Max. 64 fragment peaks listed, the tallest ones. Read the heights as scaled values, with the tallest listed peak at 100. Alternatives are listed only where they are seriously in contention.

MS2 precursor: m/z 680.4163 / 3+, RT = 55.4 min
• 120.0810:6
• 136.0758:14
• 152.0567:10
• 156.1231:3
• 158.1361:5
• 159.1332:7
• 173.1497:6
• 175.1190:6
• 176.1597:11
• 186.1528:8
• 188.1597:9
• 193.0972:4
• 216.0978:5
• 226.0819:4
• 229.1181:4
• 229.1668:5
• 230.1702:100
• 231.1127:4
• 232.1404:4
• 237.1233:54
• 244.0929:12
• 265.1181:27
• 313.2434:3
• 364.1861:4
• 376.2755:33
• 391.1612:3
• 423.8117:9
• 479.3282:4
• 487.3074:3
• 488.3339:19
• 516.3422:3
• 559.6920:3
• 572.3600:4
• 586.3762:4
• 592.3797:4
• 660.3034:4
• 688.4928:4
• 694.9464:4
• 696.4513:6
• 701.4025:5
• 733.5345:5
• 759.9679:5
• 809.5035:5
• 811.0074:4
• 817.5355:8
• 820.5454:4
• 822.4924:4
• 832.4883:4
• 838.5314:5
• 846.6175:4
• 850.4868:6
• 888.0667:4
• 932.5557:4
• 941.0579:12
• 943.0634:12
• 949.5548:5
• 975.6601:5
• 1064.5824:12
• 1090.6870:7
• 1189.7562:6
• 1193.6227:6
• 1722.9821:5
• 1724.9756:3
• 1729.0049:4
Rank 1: TYVEK[+229.1629]VDELK[+229.1629]K[+229.1629]
Assignment confidence: 99%
Calculated mass: 2038.2283 Da
Share of listed intensity explained: 63%
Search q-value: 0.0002
Protein: Acyl-CoA-binding protein (Dbi, P31786)
Location: 73-83
Taxon: Mus musculus
Neutral mass: 2038.227 Da
Residues whose order the peaks leave open: T1-Y2, E4-K5
Peak labels:
• 120.0810:6 "?"
• 136.0758:14 "immonium Y"
• 152.0567:10 "?"
• 156.1231:3 "?"
• 158.1361:5 "?"
• 159.1332:7 "?"
• 173.1497:6 "?"
• 175.1190:6 "?"
• 176.1597:11 "?"
• 186.1528:8 "?"
• 188.1597:9 "?"
• 193.0972:4 "?"
• 216.0978:5 "?"
• 226.0819:4 "?"
• 229.1181:4 "internal VE"
• 229.1668:5 "?"
• 230.1702:100 "intact tag"
• 231.1127:4 "?"
• 232.1404:4 "?"
• 237.1233:54 "a2"
• 244.0929:12 "?"
• 265.1181:27 "b2"
• 313.2434:3 "?"
• 364.1861:4 "b3"
• 376.2755:33 "y1"
• 391.1612:3 "?"
• 423.8117:9 "y3(2+)"
• 479.3282:4 "y4-H2O(2+)"
• 487.3074:3 "internal EK[+229.1629]"
• 488.3339:19 "y4(2+)"
• 516.3422:3 "?"
• 559.6920:3 "?"
• 572.3600:4 "internal K[+229.1629]VD"
• 586.3762:4 "y6-H2O(2+)"
• 592.3797:4 "y9(3+)"
• 660.3034:4 "?"
• 688.4928:4 "?"
• 694.9464:4 "?"
• 696.4513:6 "?"
• 701.4025:5 "internal EK[+229.1629]VD"
• 733.5345:5 "y2"
• 759.9679:5 "?"
• 809.5035:5 "?"
• 811.0074:4 "?"
• 817.5355:8 "?"
• 820.5454:4 "?"
• 822.4924:4 "a5"
• 832.4883:4 "b10(2+)"
• 838.5314:5 "y8(2+)"
• 846.6175:4 "y3"
• 850.4868:6 "b5"
• 888.0667:4 "y9(2+)"
• 932.5557:4 "?"
• 941.0579:12 "?"
• 943.0634:12 "?"
• 949.5548:5 "b6"
• 975.6601:5 "y4"
• 1064.5824:12 "b7"
• 1090.6870:7 "y5"
• 1189.7562:6 "y6"
• 1193.6227:6 "b8"
• 1722.9821:5 "?"
• 1724.9756:3 "?"
• 1729.0049:4 "?"

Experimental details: Species of origin: Mus musculus. Conditions of this sample: material: liver. The protease used was trypsin. Run on Q Exactive HF.